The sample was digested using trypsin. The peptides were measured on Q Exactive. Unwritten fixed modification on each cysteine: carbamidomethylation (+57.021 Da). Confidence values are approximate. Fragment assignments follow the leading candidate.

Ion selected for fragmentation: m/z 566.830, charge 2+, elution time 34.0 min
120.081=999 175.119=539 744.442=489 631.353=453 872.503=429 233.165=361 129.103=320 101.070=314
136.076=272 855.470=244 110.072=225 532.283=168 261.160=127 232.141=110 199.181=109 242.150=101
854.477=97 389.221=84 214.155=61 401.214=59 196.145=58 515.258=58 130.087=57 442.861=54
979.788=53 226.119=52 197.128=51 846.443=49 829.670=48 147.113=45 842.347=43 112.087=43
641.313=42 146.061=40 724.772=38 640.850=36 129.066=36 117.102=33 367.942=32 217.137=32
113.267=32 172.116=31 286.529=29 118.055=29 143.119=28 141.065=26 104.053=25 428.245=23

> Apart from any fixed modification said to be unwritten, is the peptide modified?
No reportable modification.

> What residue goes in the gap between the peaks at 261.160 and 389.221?
They sit 128.061 apart, and that matches glutamine (Q) (residue mass 128.059).

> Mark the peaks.
120.081 imm(F), 175.119 y1, 744.442 y6, 631.353 y5, 872.503 y7, 233.165 a2, 101.070 imm(Q), 855.470 y7-NH3, 532.283 y4, 261.160 b2, 242.150 int. LQ, 854.477 y7-H2O, 389.221 b3, 214.155 int. LQ-CO, 401.214 y3-NH3, 515.258 y4-NH3, 112.087 imm(R-NH3), 428.245 y7-NH3²⁺

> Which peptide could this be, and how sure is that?
FLQIVNKDR
Est. probability: 99%

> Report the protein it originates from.
Uncharacterized protein TP-0789 domain-containing protein (HMPREF9195_01203, A0AA87NMH0, Treponema medium), residues 92 to 100.

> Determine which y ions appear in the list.
y1, y4, y5, y6 and y7.

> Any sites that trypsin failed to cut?
The peptide has 1, after K7.